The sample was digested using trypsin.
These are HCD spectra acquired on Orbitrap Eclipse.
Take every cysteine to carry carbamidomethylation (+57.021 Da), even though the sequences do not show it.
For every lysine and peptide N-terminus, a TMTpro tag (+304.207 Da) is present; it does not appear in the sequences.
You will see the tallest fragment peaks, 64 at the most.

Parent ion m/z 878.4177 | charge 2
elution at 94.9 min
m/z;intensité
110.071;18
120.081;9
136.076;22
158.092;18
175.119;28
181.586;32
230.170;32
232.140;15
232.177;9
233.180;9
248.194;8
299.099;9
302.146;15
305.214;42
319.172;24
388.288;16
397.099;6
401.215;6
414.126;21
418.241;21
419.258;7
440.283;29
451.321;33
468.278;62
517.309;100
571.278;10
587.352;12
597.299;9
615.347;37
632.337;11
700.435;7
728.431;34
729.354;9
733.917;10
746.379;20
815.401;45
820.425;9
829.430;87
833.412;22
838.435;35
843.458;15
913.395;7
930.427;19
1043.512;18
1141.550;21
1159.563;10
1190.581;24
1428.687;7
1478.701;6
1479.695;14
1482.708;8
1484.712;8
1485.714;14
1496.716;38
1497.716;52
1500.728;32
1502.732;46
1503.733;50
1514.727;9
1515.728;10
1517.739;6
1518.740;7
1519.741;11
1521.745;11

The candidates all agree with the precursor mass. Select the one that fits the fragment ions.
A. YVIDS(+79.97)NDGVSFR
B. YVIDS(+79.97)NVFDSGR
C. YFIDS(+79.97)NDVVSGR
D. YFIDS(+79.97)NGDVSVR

Answer: C (YFIDS(+79.97)NDVVSGR).

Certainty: high, 99%
Interpreted peaks: 175.12 (y1 +R), 232.14 (y2 +G), 319.17 (y3 +S), 418.24 (y4 +V), 517.31 (y5 +V), 632.34 (y6 +D), 746.38 (y7 +N), 468.28 (b1 +Y), 615.35 (b2 +F), 728.43 (b3 +I), 843.46 (b4 +D), 158.09 (y1-NH3), 302.15 (y3-NH3), 401.22 (y4-NH3), 729.35 (y7-NH3), 815.40 (y8-H3PO4), 930.43 (y9-H3PO4), 1043.51 (y10-H3PO4), 1190.58 (y11-H3PO4), 1141.55 (b7-H3PO4), 440.28 (a1), 587.35 (a2), 700.44 (a3), 829.43 (precursor-H3PO4^2), 120.08 (F immonium), 136.08 (Y immonium), 305.21 (intact tag)